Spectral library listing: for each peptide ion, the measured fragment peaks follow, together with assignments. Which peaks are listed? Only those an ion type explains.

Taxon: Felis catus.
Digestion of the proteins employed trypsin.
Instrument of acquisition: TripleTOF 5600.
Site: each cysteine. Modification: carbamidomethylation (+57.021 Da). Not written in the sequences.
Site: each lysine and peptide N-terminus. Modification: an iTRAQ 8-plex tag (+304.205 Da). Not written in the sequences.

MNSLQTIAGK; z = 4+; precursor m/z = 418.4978
104.05 20 M immonium
305.21 88 tag ion
436.25 97 b1
451.32 51 y1
508.34 88 y2
550.30 63 b2
579.38 100 y3
619.32 47 b3-18
637.34 38 b3
750.41 20 b4
Estimated probability: 99%

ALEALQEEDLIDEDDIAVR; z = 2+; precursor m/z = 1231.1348
175.12 5 y1
305.21 2 tag ion
345.23 2 y3
348.26 1 a1
376.25 15 b1
458.31 11 y4
461.34 2 a2
489.33 7 b2
573.34 9 y5
590.38 1 a3
618.37 14 b3
688.36 2 y6
689.41 12 b4
802.49 6 b5
817.41 10 y7
930.55 3 b6
932.45 3 y8
1059.60 2 b7
1158.59 3 y10
1188.63 1 b8
1222.12 2 precursor-18^2
1273.64 1 y11
1303.67 4 b9
1402.67 3 y12
1416.75 1 b10
2461.26 100 precursor
Estimated probability: 99%

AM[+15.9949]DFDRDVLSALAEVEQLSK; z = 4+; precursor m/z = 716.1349
201.12 10 int. LS
240.10 12 int. EQ-18
258.11 9 int. EQ
305.21 10 tag ion
376.25 18 b1
451.32 45 y1
538.35 100 y2
635.80 9 b8^2
651.43 24 y3
735.87 17 b10^2
762.45 10 y4-17
827.92 13 b12^2
863.44 14 b13^2
908.52 9 y5
1171.53 13 b7
1383.71 11 b9
1452.70 20 b10-18
1523.72 18 b11-18
1541.76 53 b11
1854.91 28 b14
Estimated probability: 99%

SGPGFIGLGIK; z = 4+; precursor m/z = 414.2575
305.21 22 tag ion
392.24 12 b1
431.25 9 b2-18
449.26 30 b2
451.31 100 y1
564.39 10 y2
603.34 40 b4
621.41 8 y3
750.41 20 b5
920.51 12 b7
Estimated probability: 99%